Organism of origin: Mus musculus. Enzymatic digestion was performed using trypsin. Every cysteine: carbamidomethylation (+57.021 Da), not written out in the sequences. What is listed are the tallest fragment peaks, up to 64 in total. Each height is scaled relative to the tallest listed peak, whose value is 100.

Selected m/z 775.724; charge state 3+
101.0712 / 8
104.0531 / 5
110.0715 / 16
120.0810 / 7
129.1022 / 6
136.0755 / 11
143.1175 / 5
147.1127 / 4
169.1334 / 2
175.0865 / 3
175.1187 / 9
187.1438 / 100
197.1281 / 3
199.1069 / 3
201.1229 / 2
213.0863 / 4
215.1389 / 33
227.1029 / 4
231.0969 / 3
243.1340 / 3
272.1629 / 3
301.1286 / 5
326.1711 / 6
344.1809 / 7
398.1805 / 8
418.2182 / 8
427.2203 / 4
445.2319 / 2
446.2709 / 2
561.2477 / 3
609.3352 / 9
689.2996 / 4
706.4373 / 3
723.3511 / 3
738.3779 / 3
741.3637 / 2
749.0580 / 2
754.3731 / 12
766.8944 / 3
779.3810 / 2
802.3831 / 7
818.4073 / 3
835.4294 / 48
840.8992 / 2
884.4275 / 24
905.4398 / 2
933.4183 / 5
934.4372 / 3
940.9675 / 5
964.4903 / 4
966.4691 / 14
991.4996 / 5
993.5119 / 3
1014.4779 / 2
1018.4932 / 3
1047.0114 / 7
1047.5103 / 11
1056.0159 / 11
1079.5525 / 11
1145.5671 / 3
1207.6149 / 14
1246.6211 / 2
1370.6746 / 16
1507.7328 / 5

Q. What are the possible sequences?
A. TLETLPYHYQLMPEYASLR 0.99

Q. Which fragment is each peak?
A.
101.0712 imm Q
104.0531 imm M
110.0715 imm H
136.0755 imm Y
175.1187 y1
187.1438 a2
197.1281 b2-18
199.1069 int(PE-28)
201.1229 int(SL)
213.0863 int(ET-18)
215.1389 b2
227.1029 int(PE)
231.0969 int(ET)
243.1340 int(LE)
301.1286 int(YH)
326.1711 b3-18
344.1809 b3
398.1805 int(PYH)
418.2182 y7^2
427.2203 b4-18
445.2319 b4
446.2709 y4
561.2477 int(PYHY)
609.3352 y5
689.2996 int(PYHYQ)
738.3779 y6
754.3731 y12^2
802.3831 int(PYHYQL)
818.4073 y7-17
835.4294 y7
884.4275 y14^2
940.9675 y15^2
966.4691 y8
991.4996 y16^2
1047.0114 y17-18^2
1047.5103 y17-17^2
1056.0159 y17^2
1079.5525 y9
1207.6149 y10
1370.6746 y11
1507.7328 y12